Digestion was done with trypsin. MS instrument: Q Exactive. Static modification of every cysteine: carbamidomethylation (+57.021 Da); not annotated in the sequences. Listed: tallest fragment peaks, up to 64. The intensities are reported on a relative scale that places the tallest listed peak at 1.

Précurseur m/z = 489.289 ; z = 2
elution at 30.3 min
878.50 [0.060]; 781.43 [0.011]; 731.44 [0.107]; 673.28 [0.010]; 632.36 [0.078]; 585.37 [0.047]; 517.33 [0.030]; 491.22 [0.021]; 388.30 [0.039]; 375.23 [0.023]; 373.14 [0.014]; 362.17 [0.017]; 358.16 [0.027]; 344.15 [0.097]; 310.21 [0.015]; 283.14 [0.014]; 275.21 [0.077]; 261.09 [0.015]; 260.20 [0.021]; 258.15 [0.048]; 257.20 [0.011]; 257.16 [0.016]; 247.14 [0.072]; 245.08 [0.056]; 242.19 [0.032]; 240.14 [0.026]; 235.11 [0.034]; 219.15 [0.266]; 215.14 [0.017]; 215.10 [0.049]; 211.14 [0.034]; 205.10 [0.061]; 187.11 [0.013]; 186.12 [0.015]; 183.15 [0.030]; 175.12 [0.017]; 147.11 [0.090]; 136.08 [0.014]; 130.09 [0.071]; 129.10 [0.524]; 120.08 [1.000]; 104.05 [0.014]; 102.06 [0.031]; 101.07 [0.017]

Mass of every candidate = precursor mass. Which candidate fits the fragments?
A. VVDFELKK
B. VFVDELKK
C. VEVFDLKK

Option B. The counts of b and y ions that match are 5 for A, 8 for B and 5 for C.

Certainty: 0.99
Ion assignments:
- y1, 147.11
- y2, 275.21
- y3, 388.30
- y4, 517.33
- y5, 632.36
- y6, 731.44
- y7, 878.50
- b2, 247.14
- y1-H2O, 129.10
- y1-NH3, 130.09
- y2-H2O, 257.20
- a2, 219.15
- internal VD-CO, 187.11
- internal VD, 215.10
- internal LK, 242.19
- internal DE, 245.08
- internal VDE, 344.15
- internal DEL, 358.16
- internal FVD, 362.17
- internal FVDE, 491.22
- imm(E), 102.06
- imm(F), 120.08